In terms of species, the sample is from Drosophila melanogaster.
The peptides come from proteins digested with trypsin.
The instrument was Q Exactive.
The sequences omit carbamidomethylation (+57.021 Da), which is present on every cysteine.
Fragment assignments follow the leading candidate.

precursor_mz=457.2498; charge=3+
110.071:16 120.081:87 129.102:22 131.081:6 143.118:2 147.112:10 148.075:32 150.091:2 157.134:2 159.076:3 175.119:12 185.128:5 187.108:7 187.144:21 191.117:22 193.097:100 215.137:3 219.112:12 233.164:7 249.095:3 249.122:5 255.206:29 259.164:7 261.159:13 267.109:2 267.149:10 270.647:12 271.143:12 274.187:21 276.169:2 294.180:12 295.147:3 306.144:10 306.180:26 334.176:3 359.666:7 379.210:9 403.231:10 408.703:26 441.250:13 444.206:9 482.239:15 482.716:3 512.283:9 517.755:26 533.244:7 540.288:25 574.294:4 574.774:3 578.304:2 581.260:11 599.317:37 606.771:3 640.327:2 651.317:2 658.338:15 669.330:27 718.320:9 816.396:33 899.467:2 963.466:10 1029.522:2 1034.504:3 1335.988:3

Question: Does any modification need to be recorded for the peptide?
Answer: None to report.

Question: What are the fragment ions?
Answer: 120.081 immonium F; 599.317 y5; 129.102 y1-H2O; 187.144 a2; 658.338 b6; 441.250 y3; 294.180 y2; 306.144 internal-SAF; 147.112 y1; 512.283 y4; 444.206 internal-KEEG; 215.137 b2; 276.169 y2-H2O; 578.304 y10^2; 640.327 b6-H2O

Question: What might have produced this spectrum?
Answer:
  TLKEEGISAFFK | 0.99